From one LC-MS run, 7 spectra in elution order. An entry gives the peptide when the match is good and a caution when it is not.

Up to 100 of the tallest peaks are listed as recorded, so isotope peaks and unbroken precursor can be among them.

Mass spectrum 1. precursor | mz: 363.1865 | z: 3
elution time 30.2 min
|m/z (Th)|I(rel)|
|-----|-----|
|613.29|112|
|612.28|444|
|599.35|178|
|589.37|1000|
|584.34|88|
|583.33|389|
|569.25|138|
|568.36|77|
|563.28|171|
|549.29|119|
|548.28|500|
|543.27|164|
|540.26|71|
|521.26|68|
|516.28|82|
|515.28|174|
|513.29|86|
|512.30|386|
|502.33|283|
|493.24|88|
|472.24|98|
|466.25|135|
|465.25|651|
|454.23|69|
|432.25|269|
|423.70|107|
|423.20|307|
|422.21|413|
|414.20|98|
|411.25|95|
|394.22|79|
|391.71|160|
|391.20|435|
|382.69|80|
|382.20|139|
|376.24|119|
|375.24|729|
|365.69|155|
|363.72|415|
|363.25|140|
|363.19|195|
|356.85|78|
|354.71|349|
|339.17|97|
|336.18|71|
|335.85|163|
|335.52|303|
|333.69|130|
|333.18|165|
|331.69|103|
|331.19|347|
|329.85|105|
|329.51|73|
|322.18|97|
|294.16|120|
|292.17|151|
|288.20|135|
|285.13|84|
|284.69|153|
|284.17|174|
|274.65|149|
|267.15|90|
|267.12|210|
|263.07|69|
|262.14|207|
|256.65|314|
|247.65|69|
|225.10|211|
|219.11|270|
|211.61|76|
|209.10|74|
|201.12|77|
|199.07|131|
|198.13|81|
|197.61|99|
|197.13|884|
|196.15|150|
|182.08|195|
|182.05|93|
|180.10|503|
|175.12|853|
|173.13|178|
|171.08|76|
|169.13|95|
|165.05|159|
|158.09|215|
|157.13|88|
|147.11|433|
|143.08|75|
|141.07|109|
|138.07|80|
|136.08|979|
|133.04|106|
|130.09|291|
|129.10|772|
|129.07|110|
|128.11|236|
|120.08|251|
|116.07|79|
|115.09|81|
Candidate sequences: {"QLDM[+15.9949]AHSLR picked at isotope +1": "99%"}
Mods: oxidation on M4
Cleavages seen: 7 of 8
Species: Bombyx mori
Neutral mass: 1086.538 Da (M+1 peak)
Annotated peaks: 158.09 y1-17, 175.12 y1, 247.65 y4-18(2+), 256.65 y4(2+), 288.20 y2, 292.17 y5(2+), 333.69 y6-64(2+), 339.17 b3-18, 356.85 prec-18(3+), 365.69 y6(2+), 375.24 y3, 376.24 y3 isotope, 391.20 y7-64(2+), 391.71 y7-64(2+) isotope, 414.20 y7-18(2+), 423.20 y7(2+), 423.70 y7(2+) isotope, 512.30 y4, 583.33 y5

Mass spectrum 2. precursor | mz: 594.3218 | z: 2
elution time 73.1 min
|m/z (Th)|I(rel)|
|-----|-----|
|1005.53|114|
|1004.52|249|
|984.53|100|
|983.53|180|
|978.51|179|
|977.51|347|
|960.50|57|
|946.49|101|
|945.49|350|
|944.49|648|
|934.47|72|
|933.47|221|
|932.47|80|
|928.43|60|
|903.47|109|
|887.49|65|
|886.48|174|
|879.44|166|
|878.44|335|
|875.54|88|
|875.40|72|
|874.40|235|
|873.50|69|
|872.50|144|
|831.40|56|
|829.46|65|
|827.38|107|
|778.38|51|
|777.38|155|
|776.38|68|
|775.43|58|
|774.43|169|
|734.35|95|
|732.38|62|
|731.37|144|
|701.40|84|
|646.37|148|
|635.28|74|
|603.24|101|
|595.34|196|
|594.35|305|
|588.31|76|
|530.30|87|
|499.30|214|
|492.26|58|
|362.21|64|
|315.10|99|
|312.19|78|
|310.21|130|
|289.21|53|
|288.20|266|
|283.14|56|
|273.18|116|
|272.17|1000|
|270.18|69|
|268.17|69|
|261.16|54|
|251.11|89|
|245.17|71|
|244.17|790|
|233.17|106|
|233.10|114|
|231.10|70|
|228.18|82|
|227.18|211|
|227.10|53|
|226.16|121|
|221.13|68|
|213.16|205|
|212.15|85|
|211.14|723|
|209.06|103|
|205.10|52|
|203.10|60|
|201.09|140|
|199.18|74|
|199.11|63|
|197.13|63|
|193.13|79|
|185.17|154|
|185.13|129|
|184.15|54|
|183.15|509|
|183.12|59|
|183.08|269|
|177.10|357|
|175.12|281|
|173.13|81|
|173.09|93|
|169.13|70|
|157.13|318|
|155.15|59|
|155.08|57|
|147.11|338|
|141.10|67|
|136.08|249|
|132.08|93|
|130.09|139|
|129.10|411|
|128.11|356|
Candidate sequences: {"[+26.0157]-IAVFSERDPK": "80%"}
Neutral mass: 1186.629 Da
Annotated peaks: 129.10 y1-18, 130.09 y1-17, 147.11 y1, 183.15 a2, 184.15 a2 isotope, 193.13 b2-18, 211.14 b2, 212.15 b2 isotope, 226.16 y2-18, 244.17 y2, 245.17 y2 isotope, 310.21 b3, 731.37 y6, 732.38 y6 isotope, 829.46 b7, 878.44 y7, 879.44 y7 isotope, 944.49 b8, 945.49 b8 isotope, 946.49 b8 2nd isotope, 977.51 y8, 978.51 y8 isotope

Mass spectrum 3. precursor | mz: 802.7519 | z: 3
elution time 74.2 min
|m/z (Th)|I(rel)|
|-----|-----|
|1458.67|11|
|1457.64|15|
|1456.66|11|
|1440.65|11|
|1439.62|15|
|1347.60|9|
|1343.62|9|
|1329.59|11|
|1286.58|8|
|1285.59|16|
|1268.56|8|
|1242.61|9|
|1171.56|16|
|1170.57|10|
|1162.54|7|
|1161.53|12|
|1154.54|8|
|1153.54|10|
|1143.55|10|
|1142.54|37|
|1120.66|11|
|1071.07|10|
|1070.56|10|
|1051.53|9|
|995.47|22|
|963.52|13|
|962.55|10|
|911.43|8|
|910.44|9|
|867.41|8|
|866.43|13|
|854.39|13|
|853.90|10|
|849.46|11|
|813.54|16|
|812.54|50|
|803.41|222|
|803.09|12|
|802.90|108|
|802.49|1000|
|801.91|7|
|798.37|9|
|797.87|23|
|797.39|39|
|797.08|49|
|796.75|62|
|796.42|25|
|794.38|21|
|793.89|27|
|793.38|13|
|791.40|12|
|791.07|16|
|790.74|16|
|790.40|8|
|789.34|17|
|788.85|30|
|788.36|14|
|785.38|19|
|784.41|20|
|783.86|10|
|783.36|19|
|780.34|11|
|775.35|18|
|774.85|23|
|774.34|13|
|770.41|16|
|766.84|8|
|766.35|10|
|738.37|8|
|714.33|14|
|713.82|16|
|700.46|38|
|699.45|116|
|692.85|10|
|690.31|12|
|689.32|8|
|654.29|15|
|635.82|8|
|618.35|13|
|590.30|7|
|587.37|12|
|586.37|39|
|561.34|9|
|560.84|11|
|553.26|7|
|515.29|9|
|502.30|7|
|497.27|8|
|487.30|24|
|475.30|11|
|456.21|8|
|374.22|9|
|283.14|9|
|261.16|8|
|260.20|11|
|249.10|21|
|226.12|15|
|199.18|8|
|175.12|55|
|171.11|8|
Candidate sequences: {"QHVDRYELEN[+0.9840]GNHIIVLAAGR picked at isotope +1": "90%"}
Mods: deamidation on N10
Cleavages seen: 11 of 20
Species: Bombyx mori
Neutral mass: 2405.234 Da (M+1 peak)
Annotated peaks: 175.12 y1, 249.10 b2-17, 374.22 y4, 456.21 b7-17(2+), 475.30 y9(2+), 487.30 y5, 560.84 y11(2+), 561.34 y11(2+) isotope, 586.37 y6, 587.37 y6 isotope, 618.35 y12(2+), 699.45 y7, 700.46 y7 isotope, 788.36 b13-18(2+), 788.85 b13-17(2+), 789.34 b13-17(2+) isotope, 796.42 prec-18(3+), 796.75 prec-17(3+), 797.08 prec-17(3+) isotope, 812.54 y8, 813.54 y8 isotope, 853.90 b14(2+), 910.44 b15(2+), 963.52 y17(2+), 1070.56 y19(2+), 1071.07 y19(2+) isotope, 1120.66 y11, 1153.54 b9-17, 1154.54 b9-17 isotope, 1170.57 b9, 1268.56 b10-17, 1285.59 b10, 1286.58 b10 isotope, 1439.62 b12-17, 1456.66 b12

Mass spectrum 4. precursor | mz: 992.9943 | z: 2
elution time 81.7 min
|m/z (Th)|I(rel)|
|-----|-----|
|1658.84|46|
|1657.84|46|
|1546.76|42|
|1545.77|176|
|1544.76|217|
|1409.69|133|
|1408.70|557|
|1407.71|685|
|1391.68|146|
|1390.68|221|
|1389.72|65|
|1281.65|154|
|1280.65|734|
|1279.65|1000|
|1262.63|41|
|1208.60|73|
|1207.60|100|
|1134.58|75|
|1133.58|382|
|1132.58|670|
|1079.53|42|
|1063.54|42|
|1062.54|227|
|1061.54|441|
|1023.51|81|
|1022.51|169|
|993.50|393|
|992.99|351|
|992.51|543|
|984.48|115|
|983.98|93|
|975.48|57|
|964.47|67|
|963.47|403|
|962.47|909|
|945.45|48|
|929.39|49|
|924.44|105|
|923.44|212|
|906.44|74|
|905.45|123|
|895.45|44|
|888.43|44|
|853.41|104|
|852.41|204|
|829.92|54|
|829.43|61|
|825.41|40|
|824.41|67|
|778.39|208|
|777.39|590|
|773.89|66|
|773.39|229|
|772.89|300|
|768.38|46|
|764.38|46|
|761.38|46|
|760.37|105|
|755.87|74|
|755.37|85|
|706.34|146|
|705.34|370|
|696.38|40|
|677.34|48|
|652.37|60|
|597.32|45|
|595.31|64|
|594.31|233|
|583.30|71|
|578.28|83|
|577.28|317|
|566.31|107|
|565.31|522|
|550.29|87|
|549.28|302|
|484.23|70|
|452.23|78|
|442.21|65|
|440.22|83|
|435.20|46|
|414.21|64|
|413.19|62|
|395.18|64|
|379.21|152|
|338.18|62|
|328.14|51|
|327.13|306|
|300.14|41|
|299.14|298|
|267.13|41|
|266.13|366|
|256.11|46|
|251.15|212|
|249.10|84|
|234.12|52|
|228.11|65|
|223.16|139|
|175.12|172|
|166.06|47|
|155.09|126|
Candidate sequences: {"YYLHQFAVGQPDLNYR picked at isotope +1": "99%"}
Mods: none
Cleavages seen: 13 of 15
Species: Bombyx mori
Neutral mass: 1983.974 Da (M+1 peak)
Annotated peaks: 175.12 y1, 223.16 internal LH-28, 251.15 internal LH, 266.13 internal HQ, 267.13 internal HQ isotope, 299.14 a2, 300.14 a2 isotope, 327.13 b2, 328.14 b2 isotope, 338.18 y2, 379.21 internal LHQ, 413.19 internal HQF, 414.21 internal YLH, 435.20 y3-17, 440.22 b3, 452.23 y3, 484.23 internal HQFA, 549.28 a4, 550.29 a4 isotope, 565.31 y4, 566.31 y4 isotope, 577.28 b4, 578.28 b4 isotope, 677.34 a5, 705.34 b5, 706.34 b5 isotope, 760.37 y6-17, 761.38 y6-17 isotope, 764.38 y13-17(2+), 772.89 y13(2+), 773.39 y13(2+) isotope, 773.89 y13(2+) 2nd isotope, 777.39 y6, 778.39 y6 isotope, 824.41 a6, 825.41 a6 isotope, 829.43 y14(2+), 852.41 b6, 853.41 b6 isotope, 888.43 y7-17, 895.45 a7, 905.45 y7, 923.44 b7, 924.44 b7 isotope, 945.45 y8-17, 962.47 y8, 963.47 y8 isotope, 964.47 y8 2nd isotope, 983.98 prec-17(2+), 984.48 prec-17(2+) isotope, 1022.51 b8, 1023.51 b8 isotope, 1061.54 y9, 1062.54 y9 isotope, 1063.54 y9 2nd isotope, 1079.53 b9, 1132.58 y10, 1133.58 y10 isotope, 1134.58 y10 2nd isotope, 1207.60 b10, 1208.60 b10 isotope, 1262.63 y11-17, 1279.65 y11, 1280.65 y11 isotope, 1281.65 y11 2nd isotope, 1390.68 y12-17, 1391.68 y12-17 isotope, 1407.71 y12, 1408.70 y12 isotope, 1544.76 y13, 1545.77 y13 isotope, 1657.84 y14, 1658.84 y14 isotope

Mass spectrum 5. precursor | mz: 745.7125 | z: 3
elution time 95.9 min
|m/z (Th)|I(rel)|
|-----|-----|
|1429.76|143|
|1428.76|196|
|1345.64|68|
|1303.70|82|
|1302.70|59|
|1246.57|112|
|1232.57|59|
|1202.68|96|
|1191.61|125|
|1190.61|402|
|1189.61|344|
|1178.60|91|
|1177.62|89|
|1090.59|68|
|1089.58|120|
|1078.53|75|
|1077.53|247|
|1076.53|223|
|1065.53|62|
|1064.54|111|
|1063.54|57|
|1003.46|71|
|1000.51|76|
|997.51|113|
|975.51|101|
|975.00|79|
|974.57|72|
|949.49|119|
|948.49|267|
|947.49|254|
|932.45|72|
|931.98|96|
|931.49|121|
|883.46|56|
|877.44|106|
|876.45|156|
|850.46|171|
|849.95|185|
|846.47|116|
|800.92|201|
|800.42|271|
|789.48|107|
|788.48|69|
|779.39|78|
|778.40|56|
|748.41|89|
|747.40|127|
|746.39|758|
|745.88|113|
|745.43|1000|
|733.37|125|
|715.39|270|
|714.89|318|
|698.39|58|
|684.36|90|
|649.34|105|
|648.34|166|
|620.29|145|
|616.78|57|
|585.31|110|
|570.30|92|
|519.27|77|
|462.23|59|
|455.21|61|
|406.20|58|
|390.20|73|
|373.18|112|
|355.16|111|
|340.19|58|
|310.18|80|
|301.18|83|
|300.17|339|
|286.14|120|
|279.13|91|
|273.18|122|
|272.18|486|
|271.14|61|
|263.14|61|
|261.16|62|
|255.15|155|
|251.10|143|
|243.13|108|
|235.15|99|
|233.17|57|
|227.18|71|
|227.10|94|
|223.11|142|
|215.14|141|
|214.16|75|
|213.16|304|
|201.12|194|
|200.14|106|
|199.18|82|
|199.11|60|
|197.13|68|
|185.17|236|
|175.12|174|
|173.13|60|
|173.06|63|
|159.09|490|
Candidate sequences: {"GDLSYVGNPELDKLLTENEK picked at isotope +1": "99%"}
Mods: none
Cleavages seen: 12 of 19
Species: Bombyx mori
Neutral mass: 2234.116 Da (M+1 peak)
Annotated peaks: 173.06 b2, 271.14 internal VGN, 286.14 b3, 355.16 b4-18, 373.18 b4, 390.20 y3, 455.21 internal PELD, 620.29 y5, 714.89 y12(2+), 715.39 y12(2+) isotope, 733.37 y6, 800.42 y14(2+), 800.92 y14(2+) isotope, 846.47 y7, 849.95 y15(2+), 850.46 y15(2+) isotope, 931.49 y16(2+), 931.98 y16(2+) isotope, 975.00 y17(2+), 1089.58 y9, 1090.59 y9 isotope, 1202.68 y10, 1428.76 y12, 1429.76 y12 isotope

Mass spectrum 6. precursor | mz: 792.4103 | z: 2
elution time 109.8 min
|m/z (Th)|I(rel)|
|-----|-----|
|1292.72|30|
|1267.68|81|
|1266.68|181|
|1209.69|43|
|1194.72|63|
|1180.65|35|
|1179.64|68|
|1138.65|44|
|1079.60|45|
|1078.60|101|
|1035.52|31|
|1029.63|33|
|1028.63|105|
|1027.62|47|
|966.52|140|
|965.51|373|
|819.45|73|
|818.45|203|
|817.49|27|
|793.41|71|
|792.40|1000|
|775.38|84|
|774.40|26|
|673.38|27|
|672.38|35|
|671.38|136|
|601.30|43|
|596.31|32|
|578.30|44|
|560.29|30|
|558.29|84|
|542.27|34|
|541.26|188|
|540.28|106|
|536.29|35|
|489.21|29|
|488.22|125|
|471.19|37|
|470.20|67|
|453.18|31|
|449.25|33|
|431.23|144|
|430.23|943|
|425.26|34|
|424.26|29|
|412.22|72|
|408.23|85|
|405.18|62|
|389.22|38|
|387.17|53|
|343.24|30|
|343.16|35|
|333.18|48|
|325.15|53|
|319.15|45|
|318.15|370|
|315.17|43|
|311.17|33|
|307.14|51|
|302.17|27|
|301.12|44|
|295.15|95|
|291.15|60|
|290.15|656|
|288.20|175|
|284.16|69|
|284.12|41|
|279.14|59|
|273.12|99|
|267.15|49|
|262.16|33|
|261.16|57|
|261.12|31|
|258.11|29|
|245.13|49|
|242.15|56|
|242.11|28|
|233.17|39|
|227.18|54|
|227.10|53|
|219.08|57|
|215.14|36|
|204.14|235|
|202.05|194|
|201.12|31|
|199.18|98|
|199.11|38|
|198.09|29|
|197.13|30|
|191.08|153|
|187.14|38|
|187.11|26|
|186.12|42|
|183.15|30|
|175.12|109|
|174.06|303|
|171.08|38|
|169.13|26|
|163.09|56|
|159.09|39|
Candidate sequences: {"W[+31.9898]VSTIFFLQPEGK": "90%"}
Mods: dioxidation on W1
Mass error: +1.8 ppm
Cleavages seen: 10 of 12
Neutral mass: 1582.806 Da
Annotated peaks: 159.09 immonium W, 186.12 y2-18, 187.11 y2-17, 187.14 internal TI-28, 191.08 a1, 197.13 internal TI-18, 199.11 internal PE-28, 204.14 y2, 215.14 internal TI, 227.10 internal PE, 233.17 internal IF-28, 242.15 internal LQ, 261.16 internal IF, 267.15 internal FF-28, 284.12 internal PEG, 284.16 internal STI-18, 290.15 a2, 291.15 a2 isotope, 295.15 internal FF, 302.17 internal STI, 315.17 y3-18, 318.15 b2, 319.15 b2 isotope, 333.18 y3, 387.17 b3-18, 389.22 internal FLQ, 405.18 b3, 408.23 internal IFF, 412.22 y4-18, 430.23 y4, 431.23 y4 isotope, 488.22 b4-18, 489.21 b4-18 isotope, 536.29 internal FFLQ, 540.28 y5-18, 541.26 y5-17, 542.27 y5-17 isotope, 558.29 y5, 601.30 b5-18, 671.38 y6, 672.38 y6 isotope, 673.38 y6 2nd isotope, 818.45 y7, 819.45 y7 isotope, 965.51 y8, 966.52 y8 isotope, 1078.60 y9, 1079.60 y9 isotope, 1179.64 y10, 1180.65 y10 isotope, 1266.68 y11, 1267.68 y11 isotope

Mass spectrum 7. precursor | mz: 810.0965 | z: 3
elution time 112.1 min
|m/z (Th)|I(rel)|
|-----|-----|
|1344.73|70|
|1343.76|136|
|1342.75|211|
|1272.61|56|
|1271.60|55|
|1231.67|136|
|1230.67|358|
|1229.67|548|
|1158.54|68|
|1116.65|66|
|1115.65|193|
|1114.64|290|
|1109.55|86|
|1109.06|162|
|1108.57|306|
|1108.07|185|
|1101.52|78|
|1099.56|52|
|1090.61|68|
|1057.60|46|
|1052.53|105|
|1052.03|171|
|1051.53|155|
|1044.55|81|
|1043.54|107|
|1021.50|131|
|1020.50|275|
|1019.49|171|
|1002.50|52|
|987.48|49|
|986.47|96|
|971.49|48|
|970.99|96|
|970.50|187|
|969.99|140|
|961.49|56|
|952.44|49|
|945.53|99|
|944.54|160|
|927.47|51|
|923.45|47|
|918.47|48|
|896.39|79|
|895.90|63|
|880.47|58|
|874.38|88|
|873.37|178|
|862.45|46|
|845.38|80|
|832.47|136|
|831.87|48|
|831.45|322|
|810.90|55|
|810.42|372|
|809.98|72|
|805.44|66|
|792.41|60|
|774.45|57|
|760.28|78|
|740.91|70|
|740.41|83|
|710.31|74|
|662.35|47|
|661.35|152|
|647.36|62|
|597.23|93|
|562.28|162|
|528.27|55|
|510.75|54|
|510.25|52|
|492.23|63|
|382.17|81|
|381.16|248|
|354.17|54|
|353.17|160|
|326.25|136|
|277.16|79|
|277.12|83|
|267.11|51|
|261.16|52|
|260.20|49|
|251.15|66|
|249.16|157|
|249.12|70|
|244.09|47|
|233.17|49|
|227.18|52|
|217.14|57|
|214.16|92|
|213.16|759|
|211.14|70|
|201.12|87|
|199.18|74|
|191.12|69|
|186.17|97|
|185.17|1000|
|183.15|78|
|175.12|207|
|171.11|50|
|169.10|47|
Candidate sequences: {"IVLYSQDEHIN[+0.9840]GLLGLVNC[+57.0215]LR picked at isotope +1": "90%"}
Mods: deamidation on N11 and carbamidomethylation on C19
Cleavages seen: 13 of 20
Species: Bombyx mori
Neutral mass: 2427.268 Da (M+1 peak)
Annotated peaks: 171.11 internal GL, 175.12 y1, 185.17 a2, 186.17 a2 isotope, 199.18 internal LL-28, 213.16 b2, 214.16 b2 isotope, 227.18 internal LL, 244.09 internal QD, 249.16 internal LY-28, 251.15 internal HI, 267.11 internal EH, 277.16 internal LY, 326.25 b3, 562.28 y4, 661.35 y5, 662.35 y5 isotope, 740.41 y13(2+), 740.91 y13(2+) isotope, 831.45 y7, 862.45 y15(2+), 944.54 y8, 961.49 y17-17(2+), 969.99 y17(2+), 970.50 y17(2+) isotope, 970.99 y17(2+) 2nd isotope, 971.49 y17(2+) 3rd isotope, 1051.53 y18(2+), 1052.03 y18(2+) isotope, 1052.53 y18(2+) 2nd isotope, 1099.56 y19-17(2+), 1108.07 y19(2+), 1108.57 y19(2+) isotope, 1109.06 y19(2+) 2nd isotope, 1114.64 y10, 1115.65 y10 isotope, 1116.65 y10 2nd isotope, 1229.67 y11, 1230.67 y11 isotope, 1231.67 y11 2nd isotope, 1342.75 y12, 1343.76 y12 isotope

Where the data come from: Derived from Bombyx mori. Recorded for this sample: material: whole animal; time: pupa, day 3 post-pupation; stage: pupa. Digested with trypsin. Setup: Orbitrap Exploris 480, HCD.